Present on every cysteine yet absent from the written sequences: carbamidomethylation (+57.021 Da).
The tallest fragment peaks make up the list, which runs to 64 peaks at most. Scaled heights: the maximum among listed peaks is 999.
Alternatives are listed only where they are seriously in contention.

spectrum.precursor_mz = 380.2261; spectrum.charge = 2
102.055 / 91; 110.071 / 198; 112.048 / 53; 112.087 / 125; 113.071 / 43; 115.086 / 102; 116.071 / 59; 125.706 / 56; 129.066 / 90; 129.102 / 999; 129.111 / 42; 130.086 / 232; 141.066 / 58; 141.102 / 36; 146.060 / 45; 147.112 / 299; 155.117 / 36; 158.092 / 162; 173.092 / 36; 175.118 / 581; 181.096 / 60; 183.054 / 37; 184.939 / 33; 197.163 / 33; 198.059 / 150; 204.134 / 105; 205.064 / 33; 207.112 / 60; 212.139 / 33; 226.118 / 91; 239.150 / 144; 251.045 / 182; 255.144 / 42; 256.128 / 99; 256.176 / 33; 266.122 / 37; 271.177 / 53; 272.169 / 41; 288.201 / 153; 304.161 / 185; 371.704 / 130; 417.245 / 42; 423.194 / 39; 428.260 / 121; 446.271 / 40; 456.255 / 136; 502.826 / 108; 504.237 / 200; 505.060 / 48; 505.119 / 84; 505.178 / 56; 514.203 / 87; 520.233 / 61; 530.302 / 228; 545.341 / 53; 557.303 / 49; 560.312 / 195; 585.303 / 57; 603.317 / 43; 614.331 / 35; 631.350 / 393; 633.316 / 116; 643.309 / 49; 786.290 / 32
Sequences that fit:
1) KTNAGIR, 40%
2) KAASNLR, 25%
3) another sequence or form, 35%
Observed mass: 758.438 Da
Interpreted peaks, assuming the first: Imm-R-NH3 (112.087), y1-NH3+ (158.092), y1+ (175.118), b2-H2O+ (212.139), y2-NH3+ (271.177), y2+ (288.201), y5+ (530.302), y6-NH3+ (614.331), y6+ (631.350)

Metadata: The study's record names Mycobacterium tuberculosis and Homo sapiens. Proteomic survey of sputum and blood plasma from people with active tuberculosis, latent tuberculosis and healthy individuals, aiming to find biomarkers that distinguish infection outcomes. Conditions of this sample: extract: FASP tryptic digest. Peptides were generated by digestion with trypsin. Spectra from Q Exactive, fragmentation method HCD.